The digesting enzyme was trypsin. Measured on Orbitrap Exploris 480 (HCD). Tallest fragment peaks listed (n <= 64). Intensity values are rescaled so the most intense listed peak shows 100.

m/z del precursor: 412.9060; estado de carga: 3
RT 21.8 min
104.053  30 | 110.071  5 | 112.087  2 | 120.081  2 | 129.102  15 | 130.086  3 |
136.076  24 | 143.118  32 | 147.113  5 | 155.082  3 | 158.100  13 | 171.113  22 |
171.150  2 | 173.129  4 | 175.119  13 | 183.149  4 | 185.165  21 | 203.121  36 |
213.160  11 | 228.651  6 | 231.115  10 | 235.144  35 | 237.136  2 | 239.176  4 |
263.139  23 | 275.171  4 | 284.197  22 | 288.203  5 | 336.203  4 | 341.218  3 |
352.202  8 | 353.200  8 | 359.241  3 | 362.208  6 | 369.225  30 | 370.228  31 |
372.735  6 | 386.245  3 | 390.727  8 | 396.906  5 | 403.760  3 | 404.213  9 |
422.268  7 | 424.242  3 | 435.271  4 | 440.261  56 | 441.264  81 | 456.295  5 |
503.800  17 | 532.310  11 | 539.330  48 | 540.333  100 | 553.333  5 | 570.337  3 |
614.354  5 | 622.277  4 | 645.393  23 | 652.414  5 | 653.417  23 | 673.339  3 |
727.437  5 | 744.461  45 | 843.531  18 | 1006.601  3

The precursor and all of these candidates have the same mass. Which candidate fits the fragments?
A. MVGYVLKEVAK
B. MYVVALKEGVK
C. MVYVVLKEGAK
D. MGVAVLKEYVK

Choice C, MVYVVLKEGAK.

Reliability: near certain
Peak assignments: 104.053 is immonium M, 129.102 is y1-H2O, 130.086 is y1-NH3, 136.076 is immonium Y, 147.113 is y1, 203.121 is a2, 231.115 is b2, 275.171 is y3, 336.203 is y9+++, 362.208 is int VYV, 372.735 is y7++, 404.213 is y4, 422.268 is y8++, 503.800 is y9++, 532.310 is y5, 553.333 is y10++, 645.393 is y6, 727.437 is y7-NH3, 744.461 is y7, 843.531 is y8, 1006.601 is y9
Likely interfering peptide: GLIVAPPR, charge 2, m/z 411.76; its peaks: 171.113 is b2, 175.119 is y1, 284.197 is b3, 369.225 is y3, 440.261 is y4, 539.330 is y5, 652.414 is y6